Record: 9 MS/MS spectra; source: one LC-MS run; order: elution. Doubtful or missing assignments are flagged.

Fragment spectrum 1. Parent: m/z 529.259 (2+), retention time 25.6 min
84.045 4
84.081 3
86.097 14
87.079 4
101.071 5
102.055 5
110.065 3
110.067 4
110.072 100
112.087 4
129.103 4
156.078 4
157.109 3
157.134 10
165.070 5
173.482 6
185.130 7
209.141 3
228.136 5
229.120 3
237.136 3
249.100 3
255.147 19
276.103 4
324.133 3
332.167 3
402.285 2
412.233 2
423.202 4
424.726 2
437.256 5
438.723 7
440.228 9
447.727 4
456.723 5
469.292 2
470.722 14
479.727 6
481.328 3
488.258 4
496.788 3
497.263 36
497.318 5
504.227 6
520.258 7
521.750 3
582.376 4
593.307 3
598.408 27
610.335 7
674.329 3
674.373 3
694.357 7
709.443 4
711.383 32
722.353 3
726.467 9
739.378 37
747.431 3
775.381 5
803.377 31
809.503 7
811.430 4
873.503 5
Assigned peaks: 255.147 = y2; 504.227 = b4; 674.329 = b6; 803.377 = b7; 470.722 = b8^2+; 237.136 = y2-H2O; 423.202 = y4-H2O; 440.228 = b4-CH4SO; 610.335 = b6-CH4SO; 739.378 = b7-CH4SO; 775.381 = a7; 497.263 = p-CH4SO^2+; 520.258 = p-H2O^2+; 324.133 = internal GEH; 84.045 = immonium E-H2O; 86.097 = immonium L/I; 102.055 = immonium E; 110.072 = immonium H; 112.087 = immonium R-NH3
First choice: RM(ox)AEIGEHV - 0.99
From protein: Multifunctional protein CAD (CAD, P27708); Residues: 521-529
Probably co-isolated: ALM(ox)QPVRKV, charge 2, m/z 529.31; its peaks: 185.130 = b2; 332.167 = b3; 402.285 = y3; 598.408 = y5; 726.467 = y6; 873.503 = y7

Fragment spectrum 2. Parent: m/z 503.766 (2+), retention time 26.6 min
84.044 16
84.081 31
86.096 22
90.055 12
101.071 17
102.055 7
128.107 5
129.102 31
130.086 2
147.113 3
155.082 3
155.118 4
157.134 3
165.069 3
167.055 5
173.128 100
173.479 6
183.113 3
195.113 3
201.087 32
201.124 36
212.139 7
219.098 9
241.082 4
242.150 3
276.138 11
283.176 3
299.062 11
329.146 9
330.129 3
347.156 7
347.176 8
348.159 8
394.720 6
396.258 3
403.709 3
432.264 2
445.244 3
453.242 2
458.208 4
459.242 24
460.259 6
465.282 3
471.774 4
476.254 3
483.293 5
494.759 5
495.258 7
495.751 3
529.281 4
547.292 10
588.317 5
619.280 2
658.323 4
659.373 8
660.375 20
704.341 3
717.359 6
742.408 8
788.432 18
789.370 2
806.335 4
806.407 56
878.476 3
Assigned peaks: 90.055 = y1; 219.098 = y2; 347.156 = y3; 659.373 = y6; 806.407 = y7; 403.709 = y7^2+; 453.242 = y8^2+; 201.124 = b2; 348.159 = b3; 476.254 = b4; 547.292 = b5; 660.375 = b6; 788.432 = b7; 394.720 = b7^2+; 459.242 = b8^2+; 201.087 = y2-H2O; 329.146 = y3-H2O; 330.129 = y3-NH3; 742.408 = y7-CH4SO; 183.113 = b2-H2O; 483.293 = b5-CH4SO; 529.281 = b5-H2O; 173.128 = a2; 494.759 = p-H2O^2+; 495.258 = p-NH3^2+; 242.150 = internal IQ; 276.138 = internal M(ox)K; 347.176 = internal M(ox)KA; 460.259 = internal M(ox)KAI; 84.044 = immonium E-H2O; 84.081 = immonium K-NH3; 86.096 = immonium L/I; 101.071 = immonium Q; 102.055 = immonium E
First choice: TVM(ox)KAIQEA - 0.99
From protein: Transcription factor SOX-6 (SOX6, P35712); Residues: 495-503

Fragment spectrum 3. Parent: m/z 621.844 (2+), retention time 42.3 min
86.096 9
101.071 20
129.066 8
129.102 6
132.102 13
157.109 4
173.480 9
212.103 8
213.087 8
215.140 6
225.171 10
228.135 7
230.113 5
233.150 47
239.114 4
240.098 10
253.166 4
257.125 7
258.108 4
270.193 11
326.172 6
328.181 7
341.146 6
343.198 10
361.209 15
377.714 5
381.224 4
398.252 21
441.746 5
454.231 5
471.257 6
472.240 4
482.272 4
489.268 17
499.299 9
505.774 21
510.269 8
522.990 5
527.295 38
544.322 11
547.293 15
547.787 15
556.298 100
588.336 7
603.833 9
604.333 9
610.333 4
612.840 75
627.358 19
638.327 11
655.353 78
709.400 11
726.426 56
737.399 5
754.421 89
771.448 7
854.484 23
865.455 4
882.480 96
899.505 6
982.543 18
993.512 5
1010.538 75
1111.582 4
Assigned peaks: 132.102 = y1; 233.150 = y2; 361.209 = y3; 489.268 = y4; 588.336 = y5; 270.193 = b2; 398.252 = b3; 527.295 = b4; 655.353 = b5; 328.181 = b5^2+; 754.421 = b6; 377.714 = b6^2+; 882.480 = b7; 441.746 = b7^2+; 1010.538 = b8; 505.774 = b8^2+; 1111.582 = b9; 556.298 = b9^2+; 215.140 = y2-H2O; 343.198 = y3-H2O; 471.257 = y4-H2O; 472.240 = y4-NH3; 253.166 = b2-NH3; 381.224 = b3-NH3; 510.269 = b4-NH3; 638.327 = b5-NH3; 737.399 = b6-NH3; 865.455 = b7-NH3; 993.512 = b8-NH3; 547.293 = b9-H2O^2+; 547.787 = b9-NH3^2+; 499.299 = a4; 627.358 = a5; 726.426 = a6; 854.484 = a7; 982.543 = a8; 612.840 = p-H2O^2+; 212.103 = internal QT-H2O; 228.135 = internal QV; 230.113 = internal QT; 240.098 = internal QE-H2O; 257.125 = internal QQ; 258.108 = internal QE; 86.096 = immonium L/I; 101.071 = immonium Q
First choice: RIQEQVQQTL - 0.99
From protein: Plakophilin-2 (PKP2, Q99959); Residues: 55-64

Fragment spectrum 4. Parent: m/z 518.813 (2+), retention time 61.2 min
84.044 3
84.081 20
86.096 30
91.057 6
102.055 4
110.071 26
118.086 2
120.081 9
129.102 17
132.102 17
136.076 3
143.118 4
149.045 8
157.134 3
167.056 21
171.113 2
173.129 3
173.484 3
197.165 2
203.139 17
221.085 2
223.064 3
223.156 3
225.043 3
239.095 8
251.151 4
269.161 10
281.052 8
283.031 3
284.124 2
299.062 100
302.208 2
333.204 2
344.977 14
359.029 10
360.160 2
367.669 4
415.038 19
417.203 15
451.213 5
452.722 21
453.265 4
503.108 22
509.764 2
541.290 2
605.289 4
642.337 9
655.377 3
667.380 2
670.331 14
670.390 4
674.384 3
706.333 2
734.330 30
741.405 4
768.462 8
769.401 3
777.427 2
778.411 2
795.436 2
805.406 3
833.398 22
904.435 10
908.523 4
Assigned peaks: 132.102 = y1; 269.161 = y2; 667.380 = y6; 795.436 = y7; 908.523 = y8; 655.377 = b6; 768.462 = b7; 453.265 = b8^2+; 251.151 = y2-H2O; 777.427 = y7-H2O; 778.411 = y7-NH3; 84.044 = immonium Q-NH3; 84.081 = immonium K-NH3; 86.096 = immonium L/I; 110.071 = immonium H
First choice: KLQDGLLHI - 0.99
From protein: Metalloproteinase inhibitor 1 (TIMP1, P01033); Residues: 111-119
Probably co-isolated: RM(ox)FPGEVAL, charge 2, m/z 518.27; its peaks: 203.139 = y2; 302.208 = y3; 451.213 = b3; 605.289 = b5; 734.330 = b6; 833.398 = b7; 904.435 = b8

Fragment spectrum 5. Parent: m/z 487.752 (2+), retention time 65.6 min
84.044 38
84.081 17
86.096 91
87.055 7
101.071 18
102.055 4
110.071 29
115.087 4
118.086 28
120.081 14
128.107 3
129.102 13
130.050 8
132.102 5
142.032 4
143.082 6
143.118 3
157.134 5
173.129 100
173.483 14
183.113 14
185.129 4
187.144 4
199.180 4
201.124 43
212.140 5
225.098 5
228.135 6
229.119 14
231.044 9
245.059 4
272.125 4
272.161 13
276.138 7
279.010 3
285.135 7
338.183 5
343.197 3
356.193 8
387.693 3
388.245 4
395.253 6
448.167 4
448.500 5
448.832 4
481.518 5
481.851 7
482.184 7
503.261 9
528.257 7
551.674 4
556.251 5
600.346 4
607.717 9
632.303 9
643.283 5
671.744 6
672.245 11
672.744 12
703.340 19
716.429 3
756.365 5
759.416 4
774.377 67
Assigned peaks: 132.102 = y1; 503.261 = y4; 632.303 = y5; 703.340 = y6; 774.377 = y7; 387.693 = y7^2+; 201.124 = b2; 272.161 = b3; 343.197 = b4; 756.365 = b7; 183.113 = b2-H2O; 173.129 = a2; 115.087 = internal AA-CO; 143.082 = internal AA; 272.125 = internal AAE; 285.135 = internal HF; 84.044 = immonium E-H2O; 86.096 = immonium L/I; 102.055 = immonium E; 110.071 = immonium H; 120.081 = immonium F
First choice: LSAAEHFSI - 0.95
From protein: RNA-binding protein MEX3D (MEX3D, Q86XN8); Residues: 241-249

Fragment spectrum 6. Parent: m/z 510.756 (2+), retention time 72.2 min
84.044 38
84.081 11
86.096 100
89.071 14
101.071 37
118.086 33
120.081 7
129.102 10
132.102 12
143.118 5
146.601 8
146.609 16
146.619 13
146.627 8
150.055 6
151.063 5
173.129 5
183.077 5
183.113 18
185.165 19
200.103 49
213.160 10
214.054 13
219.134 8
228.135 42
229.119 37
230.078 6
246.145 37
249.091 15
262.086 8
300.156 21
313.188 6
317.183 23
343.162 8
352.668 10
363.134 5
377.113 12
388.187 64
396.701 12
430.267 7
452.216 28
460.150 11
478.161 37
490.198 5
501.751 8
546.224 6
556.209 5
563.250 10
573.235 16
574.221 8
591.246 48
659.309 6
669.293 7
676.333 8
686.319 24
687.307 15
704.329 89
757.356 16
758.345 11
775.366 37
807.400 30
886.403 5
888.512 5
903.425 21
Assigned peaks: 118.086 = y1; 246.145 = y2; 317.183 = y3; 430.267 = y4; 249.091 = b2; 363.134 = b3; 478.161 = b4; 591.246 = b5; 704.329 = b6; 775.366 = b7; 903.425 = b8; 228.135 = y2-H2O; 229.119 = y2-NH3; 300.156 = y3-NH3; 460.150 = b4-H2O; 573.235 = b5-H2O; 574.221 = b5-NH3; 686.319 = b6-H2O; 687.307 = b6-NH3; 757.356 = b7-H2O; 758.345 = b7-NH3; 886.403 = b8-NH3; 563.250 = a5; 676.333 = a6; 501.751 = p-H2O^2+; 200.103 = internal AQ; 230.078 = internal ND; 262.086 = internal M(ox)N; 313.188 = internal LAQ; 343.162 = internal NDL; 377.113 = internal M(ox)ND; 490.198 = internal M(ox)NDL; 84.044 = immonium Q-NH3; 86.096 = immonium L/I; 101.071 = immonium Q
First choice: TM(ox)NDLLAQV - 0.99
From protein: AP-1 complex subunit gamma-like 2 (AP1G2, O75843); Residues: 267-275

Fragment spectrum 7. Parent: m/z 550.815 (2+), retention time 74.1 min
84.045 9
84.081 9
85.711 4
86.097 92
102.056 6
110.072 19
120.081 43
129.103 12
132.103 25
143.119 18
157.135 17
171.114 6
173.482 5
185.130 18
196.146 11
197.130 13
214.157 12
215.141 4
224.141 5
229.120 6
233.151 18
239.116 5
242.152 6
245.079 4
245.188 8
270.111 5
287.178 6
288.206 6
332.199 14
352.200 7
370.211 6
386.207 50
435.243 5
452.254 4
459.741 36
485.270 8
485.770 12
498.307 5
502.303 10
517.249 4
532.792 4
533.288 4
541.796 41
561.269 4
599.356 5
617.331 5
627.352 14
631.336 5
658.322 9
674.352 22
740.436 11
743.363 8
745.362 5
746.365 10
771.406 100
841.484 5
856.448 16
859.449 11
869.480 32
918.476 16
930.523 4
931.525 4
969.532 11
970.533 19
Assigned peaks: 132.103 = y1; 245.188 = y2; 930.523 = y8; 171.114 = b2; 743.363 = b7; 856.448 = b8; 969.532 = b9; 485.270 = b9^2+; 143.119 = a2; 84.045 = immonium E-H2O; 84.081 = immonium K-NH3; 86.097 = immonium L/I; 102.056 = immonium E; 931.525 = y8 isotope
First choice: GLDEAKEILL - 0.50; alternatively GLAMWPSLLL - 0.40
More than one sequence is compatible with the scan.
Probably co-isolated: ALFPGDVDRL, charge 2, m/z 551.80; its peaks: 185.130 = b2; 288.206 = y2; 332.199 = b3; 502.303 = y4; 617.331 = y5; 674.352 = y6; 771.406 = y7; 918.476 = y8

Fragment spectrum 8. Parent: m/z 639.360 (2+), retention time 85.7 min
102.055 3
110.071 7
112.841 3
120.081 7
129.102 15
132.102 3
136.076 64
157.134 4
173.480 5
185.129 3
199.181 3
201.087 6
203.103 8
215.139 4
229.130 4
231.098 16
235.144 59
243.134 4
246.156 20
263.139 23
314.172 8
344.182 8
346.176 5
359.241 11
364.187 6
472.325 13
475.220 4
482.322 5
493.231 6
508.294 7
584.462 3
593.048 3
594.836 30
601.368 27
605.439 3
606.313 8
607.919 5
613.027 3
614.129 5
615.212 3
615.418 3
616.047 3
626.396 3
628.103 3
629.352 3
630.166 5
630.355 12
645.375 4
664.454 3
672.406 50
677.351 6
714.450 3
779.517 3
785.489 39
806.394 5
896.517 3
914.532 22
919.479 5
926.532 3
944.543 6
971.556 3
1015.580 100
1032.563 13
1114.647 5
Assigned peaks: 246.156 = y2; 359.241 = y3; 472.325 = y4; 601.368 = y5; 672.406 = y6; 785.489 = y7; 914.532 = y8; 1015.580 = y9; 508.294 = y9^2+; 1114.647 = y10; 263.139 = b2; 364.187 = b3; 493.231 = b4; 606.313 = b5; 677.351 = b6; 806.394 = b7; 919.479 = b8; 1032.563 = b9; 594.836 = b10^2+; 229.130 = y2-NH3; 896.517 = y8-H2O; 346.176 = b3-H2O; 475.220 = b4-H2O; 235.144 = a2; 630.355 = p-H2O^2+; 157.134 = internal LA-CO; 185.129 = internal LA; 201.087 = internal AE; 203.103 = internal TE-CO; 215.139 = internal EL-CO; 231.098 = internal TE; 243.134 = internal EL; 314.172 = internal ELA; 344.182 = internal TEL; 102.055 = immonium E; 136.076 = immonium Y
First choice: YVTELAELIRA - 0.99
From protein: Guanylate-binding protein 4 (GBP4, Q96PP9); Residues: 159-169

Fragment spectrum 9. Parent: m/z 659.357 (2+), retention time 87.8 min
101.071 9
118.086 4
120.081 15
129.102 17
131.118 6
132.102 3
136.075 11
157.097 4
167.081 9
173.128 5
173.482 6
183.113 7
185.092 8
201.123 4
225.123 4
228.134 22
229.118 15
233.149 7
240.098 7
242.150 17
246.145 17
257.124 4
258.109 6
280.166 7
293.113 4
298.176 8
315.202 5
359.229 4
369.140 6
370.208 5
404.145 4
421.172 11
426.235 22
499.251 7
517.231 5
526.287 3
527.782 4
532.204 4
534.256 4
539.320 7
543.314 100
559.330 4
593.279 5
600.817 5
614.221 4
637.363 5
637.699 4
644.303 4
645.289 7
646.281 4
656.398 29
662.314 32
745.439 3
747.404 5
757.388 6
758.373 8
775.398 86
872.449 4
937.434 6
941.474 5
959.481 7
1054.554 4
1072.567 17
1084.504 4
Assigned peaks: 118.086 = y1; 246.145 = y2; 359.229 = y3; 543.314 = y5; 656.398 = y6; 242.150 = b2; 370.208 = b3; 499.251 = b4; 662.314 = b5; 775.398 = b6; 872.449 = b7; 959.481 = b8; 1072.567 = b9; 228.134 = y2-H2O; 229.118 = y2-NH3; 526.287 = y5-NH3; 225.123 = b2-NH3; 644.303 = b5-H2O; 645.289 = b5-NH3; 757.388 = b6-H2O; 758.373 = b6-NH3; 941.474 = b8-H2O; 1054.554 = b9-H2O; 747.404 = a6; 157.097 = internal PS-CO; 167.081 = internal PS-H2O; 173.128 = internal SL-CO; 183.113 = internal SL-H2O; 185.092 = internal PS; 201.123 = internal SL; 240.098 = internal QE-H2O; 257.124 = internal QQ; 258.109 = internal QE; 280.166 = internal LPS-H2O; 293.113 = internal EY; 298.176 = internal LPS; 421.172 = internal QEY; 426.235 = internal PSLQ; 534.256 = internal QEYL; 101.071 = immonium Q; 136.075 = immonium Y
First choice: LQQEYLPSLQV - 0.99
From protein: Exportin-T (XPOT, O43592); Residues: 919-929

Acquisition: Organism of origin: Homo sapiens. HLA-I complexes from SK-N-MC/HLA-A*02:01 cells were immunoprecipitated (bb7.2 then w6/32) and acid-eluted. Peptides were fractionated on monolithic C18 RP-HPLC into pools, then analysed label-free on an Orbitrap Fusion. Sample conditions: run type: fraction series; strain: SK-N-MC expressing HLA-A*02:01; material: cells; health: Ewing sarcoma; treatment: interferon gamma; dose: 100 IU/mL; time: 24 h; extract: HLA class I peptides (bb7.2 immunoprecipitation); fraction: 4. The peptides under study were measured in the absence of a protease digestion step. How were the spectra acquired? On Orbitrap Fusion, using HCD.